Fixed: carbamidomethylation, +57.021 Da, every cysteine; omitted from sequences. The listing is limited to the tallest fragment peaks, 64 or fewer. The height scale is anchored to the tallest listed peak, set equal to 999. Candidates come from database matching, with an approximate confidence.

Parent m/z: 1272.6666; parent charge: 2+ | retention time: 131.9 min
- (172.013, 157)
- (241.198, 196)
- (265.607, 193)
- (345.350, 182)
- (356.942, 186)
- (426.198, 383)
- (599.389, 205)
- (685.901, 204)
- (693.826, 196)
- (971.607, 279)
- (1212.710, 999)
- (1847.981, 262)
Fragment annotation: [(599.389, "y5"), (971.607, "y8"), (1212.710, "y11"), (1847.981, "y16"), (426.198, "int(PVND)")]
Proposed peptide: ASPVNDIFCQSLPGSPFKPLTLR 60%
Neutral mass: 2543.319 Da

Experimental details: Sample: Homo sapiens. Sample conditions: material: retinal pigment epithelium, organelle-enriched fraction; clinical group: no AMD (Minnesota Grading System stage 1). The proteins were cleaved with trypsin. The spectra were recorded on Orbitrap Fusion Lumos.